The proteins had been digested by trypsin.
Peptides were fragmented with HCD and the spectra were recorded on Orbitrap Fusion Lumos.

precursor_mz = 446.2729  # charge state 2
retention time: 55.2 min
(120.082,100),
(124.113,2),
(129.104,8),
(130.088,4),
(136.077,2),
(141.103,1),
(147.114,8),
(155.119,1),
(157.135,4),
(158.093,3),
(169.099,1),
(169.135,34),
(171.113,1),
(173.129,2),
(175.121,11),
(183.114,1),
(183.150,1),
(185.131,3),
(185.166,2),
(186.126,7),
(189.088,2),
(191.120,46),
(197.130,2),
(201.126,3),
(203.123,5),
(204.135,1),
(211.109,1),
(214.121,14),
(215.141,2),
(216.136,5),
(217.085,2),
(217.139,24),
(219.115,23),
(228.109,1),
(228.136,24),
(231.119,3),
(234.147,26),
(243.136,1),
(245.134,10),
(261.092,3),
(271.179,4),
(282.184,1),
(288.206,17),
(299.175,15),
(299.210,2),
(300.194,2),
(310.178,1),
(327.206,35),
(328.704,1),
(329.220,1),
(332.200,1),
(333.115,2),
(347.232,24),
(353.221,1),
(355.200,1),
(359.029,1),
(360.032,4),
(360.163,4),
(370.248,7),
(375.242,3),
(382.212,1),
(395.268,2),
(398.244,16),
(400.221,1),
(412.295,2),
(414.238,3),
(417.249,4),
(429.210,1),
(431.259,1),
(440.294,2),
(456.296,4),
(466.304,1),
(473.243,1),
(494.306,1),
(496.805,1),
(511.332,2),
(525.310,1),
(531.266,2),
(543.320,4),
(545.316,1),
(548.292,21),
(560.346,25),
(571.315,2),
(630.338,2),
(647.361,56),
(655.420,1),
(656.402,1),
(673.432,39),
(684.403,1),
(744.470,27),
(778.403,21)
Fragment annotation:
- 120.082: Imm-F
- 191.120: a2
- 673.432: y6
- 327.206: internal-INV
- 744.470: y7
- 234.147: y2
- 560.346: y5
- 228.136: internal-IN
- 347.232: y3
- 219.115: b2
- 398.244: internal-AINV
- 299.175: internal-AIN
- 214.121: internal-NV
- 129.104: y1-H2O
- 147.114: y1
- 186.126: internal-NV-CO
- 216.136: y2-H2O
- 157.135: internal-AI-CO
- 130.088: y1-NH3
- 543.320: y5-NH3
- 201.126: internal-IS
- 185.131: internal-AI
- 414.238: internal-NVIS
- 215.141: y4-NH3 2+
- 440.294: internal-INVI
- 173.129: internal-IS-CO
- 300.194: internal-VIS
- 655.420: y6-H2O
- 329.220: y3-H2O
- 282.184: internal-VIS-H2O
- 656.402: y6-NH3
- 332.200: b3
- 183.114: internal-IS-H2O
- 328.704: y6-NH3 2+
- 545.316: b5
What it could be:
1. FAINVISK: 99%
Modified residues: none
Chemical formula: C42H70N10O11
Monoisotopic mass: 890.5226 Da
Share of listed intensity explained: 62%
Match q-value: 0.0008
Observed mass: 890.531 Da